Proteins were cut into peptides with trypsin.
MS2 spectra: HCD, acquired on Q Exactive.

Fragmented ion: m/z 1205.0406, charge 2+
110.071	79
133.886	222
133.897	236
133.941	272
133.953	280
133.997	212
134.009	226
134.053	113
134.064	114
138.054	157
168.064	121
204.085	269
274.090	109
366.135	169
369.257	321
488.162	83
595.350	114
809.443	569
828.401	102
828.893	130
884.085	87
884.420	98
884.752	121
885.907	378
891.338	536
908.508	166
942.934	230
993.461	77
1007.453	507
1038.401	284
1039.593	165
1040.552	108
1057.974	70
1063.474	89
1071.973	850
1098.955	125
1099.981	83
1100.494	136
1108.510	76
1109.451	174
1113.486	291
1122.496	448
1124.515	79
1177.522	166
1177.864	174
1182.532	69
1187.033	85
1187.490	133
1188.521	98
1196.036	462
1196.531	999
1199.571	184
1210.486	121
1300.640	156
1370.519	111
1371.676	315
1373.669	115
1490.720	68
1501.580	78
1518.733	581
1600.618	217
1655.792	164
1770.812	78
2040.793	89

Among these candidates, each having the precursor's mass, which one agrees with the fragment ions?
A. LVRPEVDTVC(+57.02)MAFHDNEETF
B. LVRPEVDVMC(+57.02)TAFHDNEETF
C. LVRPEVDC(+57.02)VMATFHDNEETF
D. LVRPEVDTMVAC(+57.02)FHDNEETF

Selected: B, LVRPEVDVMC(+57.02)TAFHDNEETF. The counts of b and y ions that match are 20 for A, 25 for B, 20 for C and 18 for D.

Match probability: 99%
Fragment ions:
- y7, 891.34
- y8 +F, 1038.40
- y9 +A, 1109.45
- y10 +T, 1210.49
- y11 +C(+57.02), 1370.52
- y12 +M, 1501.58
- y13 +V, 1600.62
- y17, 2040.79
- y18²⁺ +R, 1098.96
- b3 +LVR, 369.26
- b5 +PE, 595.35
- b7 +VD, 809.44
- b8 +V, 908.51
- b10 +MC(+57.02), 1199.57
- b11 +T, 1300.64
- b12 +A, 1371.68
- b13 +F, 1518.73
- b14 +H, 1655.79
- b14²⁺, 828.40
- b15 +D, 1770.81
- b15²⁺, 885.91
- b16²⁺ +N, 942.93
- b17²⁺ +E, 1007.45
- b18²⁺ +E, 1071.97
- b19²⁺ +T, 1122.50
- b10-NH3, 1182.53
- b18-NH3²⁺, 1063.47
- b19-H2O²⁺, 1113.49
- precursor-H2O²⁺, 1196.04
- precursor-NH3²⁺, 1196.53
- immonium H, 110.07